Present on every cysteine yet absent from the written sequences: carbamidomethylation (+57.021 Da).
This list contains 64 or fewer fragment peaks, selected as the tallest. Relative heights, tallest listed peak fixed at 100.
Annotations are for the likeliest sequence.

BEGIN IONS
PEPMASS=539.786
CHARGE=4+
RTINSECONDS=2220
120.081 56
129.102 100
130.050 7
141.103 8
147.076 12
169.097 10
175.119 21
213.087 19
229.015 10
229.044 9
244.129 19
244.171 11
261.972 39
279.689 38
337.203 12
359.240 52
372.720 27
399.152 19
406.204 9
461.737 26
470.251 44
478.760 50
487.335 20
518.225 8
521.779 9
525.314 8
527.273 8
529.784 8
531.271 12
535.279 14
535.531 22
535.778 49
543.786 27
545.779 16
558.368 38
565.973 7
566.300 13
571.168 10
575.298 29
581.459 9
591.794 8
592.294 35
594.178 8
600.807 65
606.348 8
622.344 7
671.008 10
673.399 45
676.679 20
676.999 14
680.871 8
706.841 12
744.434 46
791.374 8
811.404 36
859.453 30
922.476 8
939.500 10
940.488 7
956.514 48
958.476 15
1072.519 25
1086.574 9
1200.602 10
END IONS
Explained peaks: y1 +R (175.119), y3 +AL (359.240), y4 +K (487.335), y4++ (244.171), y5 +A (558.368), y5++ (279.689), y6 +D (673.399), y6++ (337.203), y7 +A (744.434), y7++ (372.720), y8 +D (859.453), y9 +P (956.514), y9++ (478.760), y10++ +N (535.778), y19+++ (676.679), b9 (939.500), b9++ (470.251), b10 +F (1086.574), b10++ (543.786), b11 +N (1200.602), b11++ (600.807), b13++ +PD (706.841), y10-NH3++ (527.273), b2-NH3 (169.097), b5-NH3 (525.314), b9-NH3 (922.476), b9-NH3++ (461.737), b11-H2O++ (591.794), b11-NH3++ (592.294), b15-NH3++ (791.374), p-H2O++++ (535.279), p-NH3++++ (535.531), internal PD (213.087), internal PDAD (399.152), F immonium (120.081)
Suggested sequence: KGTVRPANDFNPDADAKALR
P(correct): 0.99
Mods: none; Calculated monoisotopic mass: 2155.1134 Da; Bonds covered: 11 of 19; Protein: Annexin A6 (ANXA6, P08133); Precursor neutral mass: 2155.115 Da; Stretches of unproven order: G2-D9, A18-L19

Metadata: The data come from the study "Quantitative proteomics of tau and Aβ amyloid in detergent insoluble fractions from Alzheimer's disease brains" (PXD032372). The sample was taken from Homo sapiens. Conditions of this sample: material: frontal cortex; clinical group: Alzheimer's disease. Peptides were generated by digestion with Lys-N. Mass spectrometer: Orbitrap Eclipse. Fragmentation method: HCD.